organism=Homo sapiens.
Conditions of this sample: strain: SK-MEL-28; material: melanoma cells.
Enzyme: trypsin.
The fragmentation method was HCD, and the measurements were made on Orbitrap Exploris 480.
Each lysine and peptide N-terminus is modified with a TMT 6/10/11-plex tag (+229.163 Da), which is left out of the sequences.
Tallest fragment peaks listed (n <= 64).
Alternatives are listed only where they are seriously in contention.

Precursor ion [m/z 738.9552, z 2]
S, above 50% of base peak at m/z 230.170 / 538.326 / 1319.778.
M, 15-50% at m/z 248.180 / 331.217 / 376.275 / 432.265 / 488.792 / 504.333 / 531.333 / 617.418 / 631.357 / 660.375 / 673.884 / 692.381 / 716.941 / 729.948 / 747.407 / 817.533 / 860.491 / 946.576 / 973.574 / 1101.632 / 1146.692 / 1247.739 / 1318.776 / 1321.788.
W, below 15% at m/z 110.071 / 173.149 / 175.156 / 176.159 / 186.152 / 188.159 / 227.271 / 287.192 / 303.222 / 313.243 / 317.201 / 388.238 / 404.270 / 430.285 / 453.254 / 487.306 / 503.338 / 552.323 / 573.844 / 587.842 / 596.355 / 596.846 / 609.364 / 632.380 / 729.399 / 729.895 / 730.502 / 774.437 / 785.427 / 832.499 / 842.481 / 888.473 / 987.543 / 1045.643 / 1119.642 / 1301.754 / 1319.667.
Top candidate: TTVESLIQK
ID confidence: 0.99
Could also be: -
PTMs: only the fixed ones
Formula: C60[13C]8H119N13[15N]2O20
Matched intensity: 54%
Bonds covered: 8 of 8
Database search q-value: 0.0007
Organism: Homo sapiens
Observed mass: 1475.896 Da
Cleavage: one end was not made by the enzyme
Residues whose order the peaks leave open: none
Fragment assignments:
- 230.17: whole tag
- 303.22: a1
- 331.22: b1
- 376.28: y1
- 404.27: a2
- 432.27: b2
- 487.31: y2-NH3
- 503.34: a3
- 504.33: y2
- 531.33: b3
- 573.84: y8²⁺
- 617.42: y3
- 632.38: a4
- 660.38: b4
- 729.40: b5-H2O
- 729.95: prec-H2O²⁺
- 730.50: y4
- 747.41: b5
- 817.53: y5
- 832.50: a6
- 842.48: b6-H2O
- 860.49: b6
- 946.58: y6
- 973.57: b7
- 1045.64: y7
- 1101.63: b8
- 1146.69: y8